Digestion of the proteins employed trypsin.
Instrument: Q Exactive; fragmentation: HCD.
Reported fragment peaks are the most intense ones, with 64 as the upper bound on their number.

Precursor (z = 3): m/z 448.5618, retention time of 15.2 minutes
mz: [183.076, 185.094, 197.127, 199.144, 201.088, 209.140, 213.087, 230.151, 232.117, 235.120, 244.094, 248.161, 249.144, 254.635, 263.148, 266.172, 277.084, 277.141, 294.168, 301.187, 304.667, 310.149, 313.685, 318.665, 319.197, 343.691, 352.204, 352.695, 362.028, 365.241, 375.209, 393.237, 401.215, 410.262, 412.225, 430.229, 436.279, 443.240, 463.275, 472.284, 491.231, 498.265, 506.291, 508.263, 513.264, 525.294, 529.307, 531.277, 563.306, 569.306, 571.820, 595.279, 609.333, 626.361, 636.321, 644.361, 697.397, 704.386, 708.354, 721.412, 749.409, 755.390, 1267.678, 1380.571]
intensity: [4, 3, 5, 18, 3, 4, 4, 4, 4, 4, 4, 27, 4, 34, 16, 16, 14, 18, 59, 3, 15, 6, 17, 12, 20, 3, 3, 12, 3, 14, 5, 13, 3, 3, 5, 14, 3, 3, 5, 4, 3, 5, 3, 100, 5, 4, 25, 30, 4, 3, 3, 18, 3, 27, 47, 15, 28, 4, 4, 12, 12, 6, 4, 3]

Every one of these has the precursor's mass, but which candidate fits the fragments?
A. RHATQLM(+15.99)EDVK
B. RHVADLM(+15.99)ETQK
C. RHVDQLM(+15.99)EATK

C
Tally of matched b and y ions: 1 for A, 2 for B and 12 for C.

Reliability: 99%
Annotated peaks: 508.263 = b4, 294.168 = b2, 636.321 = b5, 254.635 = b4^2+, 531.277 = y5-64, 248.161 = y2, 319.197 = y3, 595.279 = y5, 277.141 = b2-17, 266.172 = a2, 644.361 = y6-64, 430.229 = y4-18, 277.084 = int M(+15.99)E, 365.241 = a3, 393.237 = b3, 318.665 = b5^2+, 721.412 = a6, 749.409 = b6, 310.149 = b5-17^2+, 375.209 = b6^2+, 244.094 = int DQ, 183.076 = int EA-18, 230.151 = y2-18, 708.354 = y6, 301.187 = y3-18, 491.231 = b4-17, 201.088 = int EA